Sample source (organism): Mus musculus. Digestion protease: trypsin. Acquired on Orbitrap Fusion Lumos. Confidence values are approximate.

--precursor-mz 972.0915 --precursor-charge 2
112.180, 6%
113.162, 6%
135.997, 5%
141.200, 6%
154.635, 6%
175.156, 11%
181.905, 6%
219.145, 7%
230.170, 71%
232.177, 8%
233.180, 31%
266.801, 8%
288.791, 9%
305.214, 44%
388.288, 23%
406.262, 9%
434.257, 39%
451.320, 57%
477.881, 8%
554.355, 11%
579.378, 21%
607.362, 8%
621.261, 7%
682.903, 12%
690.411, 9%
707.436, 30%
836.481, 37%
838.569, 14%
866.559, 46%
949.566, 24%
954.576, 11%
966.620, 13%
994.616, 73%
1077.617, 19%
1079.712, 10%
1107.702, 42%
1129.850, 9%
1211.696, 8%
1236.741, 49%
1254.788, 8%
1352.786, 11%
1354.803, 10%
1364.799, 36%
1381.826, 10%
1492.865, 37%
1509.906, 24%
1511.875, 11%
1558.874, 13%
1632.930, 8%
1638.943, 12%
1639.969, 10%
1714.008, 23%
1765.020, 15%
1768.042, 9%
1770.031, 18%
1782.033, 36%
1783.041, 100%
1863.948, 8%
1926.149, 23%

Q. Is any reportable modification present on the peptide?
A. Yes. To report: a TMTpro tag on the N-terminus, a TMTpro tag on K2 and a TMTpro tag on K8.

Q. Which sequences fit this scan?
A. [TMTpro]-EK[TMTpro]QIEQQK[TMTpro]
Confidence in the match: very strong, 99%
Alternative assignments: none

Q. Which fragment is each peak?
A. 451.32 -> y(1), 579.38 -> y(2), 707.44 -> y(3), 836.48 -> y(4), 949.57 -> y(5), 1077.62 -> y(6), 1509.91 -> y(7), 434.26 -> b(1), 866.56 -> b(2), 994.62 -> b(3), 1107.70 -> b(4), 554.36 -> b(4)(2+), 1236.74 -> b(5), 1364.80 -> b(6), 682.90 -> b(6)(2+), 1492.87 -> b(7), 690.41 -> y(3)-17, 406.26 -> a(1), 838.57 -> a(2), 966.62 -> a(3), 1079.71 -> a(4), 305.21 -> whole tag

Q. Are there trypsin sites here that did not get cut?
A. Missed cleavages: 1; C-terminal to K2.